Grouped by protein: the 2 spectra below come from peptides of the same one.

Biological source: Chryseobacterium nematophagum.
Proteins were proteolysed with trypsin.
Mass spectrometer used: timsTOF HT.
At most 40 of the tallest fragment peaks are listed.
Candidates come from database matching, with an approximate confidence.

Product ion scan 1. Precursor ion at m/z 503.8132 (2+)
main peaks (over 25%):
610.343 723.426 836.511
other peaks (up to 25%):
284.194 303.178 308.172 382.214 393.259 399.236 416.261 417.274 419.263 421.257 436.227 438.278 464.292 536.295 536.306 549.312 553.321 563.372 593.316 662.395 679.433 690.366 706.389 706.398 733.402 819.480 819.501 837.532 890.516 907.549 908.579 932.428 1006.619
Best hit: VAILGHIQR
Estimated confidence: very strong, 99%
Competing matches: nothing close
Identified fragments: y2 (303.178), y3 (416.261), y4 (553.321), y5 (610.343), y6 (723.426), y7 (836.511), y8 (907.549), b3 (284.194), y3-NH3 (399.236), y4-NH3 (536.295), y5-NH3 (593.316), y6-NH3 (706.398), y7-NH3 (819.480), y8-NH3 (890.516), p (1006.619), internal LGH (308.172), internal ILGH (421.257), internal GHIQ (436.227)

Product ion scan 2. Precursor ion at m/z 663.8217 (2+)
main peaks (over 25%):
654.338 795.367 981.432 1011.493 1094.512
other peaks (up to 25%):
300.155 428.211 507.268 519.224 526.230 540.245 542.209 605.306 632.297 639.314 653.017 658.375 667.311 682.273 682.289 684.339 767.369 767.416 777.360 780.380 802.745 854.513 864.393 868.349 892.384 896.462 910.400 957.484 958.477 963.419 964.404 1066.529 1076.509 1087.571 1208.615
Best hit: DSIDELFANFR
Estimated confidence: very strong, 99%
Competing matches: nothing close
Identified fragments: y4 (507.268), y5 (654.338), y6 (767.416), y7 (896.462), y8 (1011.493), b5-H2O (542.209)

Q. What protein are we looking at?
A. ATP-dependent 6-phosphofructokinase (pfkA, A0A3M7L7P1).

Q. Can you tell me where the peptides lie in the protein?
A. DSIDELFANFR (202-212), VAILGHIQR (253-261).

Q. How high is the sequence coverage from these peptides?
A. A total of 20 of 328 residues (6%).